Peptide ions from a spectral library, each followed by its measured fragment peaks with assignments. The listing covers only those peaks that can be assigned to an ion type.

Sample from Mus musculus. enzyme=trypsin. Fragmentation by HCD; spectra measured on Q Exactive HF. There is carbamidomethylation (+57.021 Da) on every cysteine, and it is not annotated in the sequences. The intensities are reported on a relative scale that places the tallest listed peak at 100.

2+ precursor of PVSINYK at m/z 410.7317
147.113 (26) (y1)
169.133 (100) (a2)
173.129 (11) (int(SI-CO))
197.128 (17) (b2)
201.123 (9) (int(SI))
228.135 (5) (int(IN))
250.119 (10) (int(NY-CO))
266.152 (3) (b3-H2O)
278.115 (5) (int(NY))
284.161 (7) (b3)
292.166 (3) (y2-H2O)
297.157 (2) (int(SIN-H2O))
310.176 (24) (y2)
315.166 (26) (int(SIN))
407.193 (12) (y3-NH3)
414.237 (5) (int(VSIN))
424.218 (32) (y3)
478.230 (4) (int(SINY))
520.274 (2) (y4-NH3)
537.306 (7) (y4)
606.327 (2) (y5-H2O)
607.309 (4) (y5-NH3)
624.334 (73) (y5)
674.351 (10) (b6)
705.391 (5) (y6-H2O)
723.403 (40) (y6)
Match probability: 0.99

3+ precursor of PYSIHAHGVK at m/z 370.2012
147.113 (100) (y1)
220.634 (10) (y4++)
233.129 (75) (a2)
246.183 (8) (y2)
256.154 (9) (y5++)
261.123 (25) (b2)
266.125 (13) (int(AHG))
294.155 (9) (int(HGV))
299.653 (14) (b5++)
303.204 (36) (y3)
324.682 (61) (y6++)
330.146 (15) (b3-H2O)
338.181 (14) (int(SIH))
348.155 (29) (b3)
365.194 (8) (int(AHGV))
381.222 (21) (y7++)
403.186 (8) (int(HAHG))
403.699 (7) (b7++)
409.222 (12) (int(SIHA))
424.742 (49) (y8++)
432.211 (21) (b8++)
440.262 (42) (y4)
443.228 (8) (b4-H2O)
497.767 (9) (y9-NH3++)
501.246 (10) (int(YSIH))
506.271 (50) (y9++)
511.299 (51) (y5)
648.360 (57) (y6)
761.445 (17) (y7)
848.470 (17) (y8)
Match probability: 0.99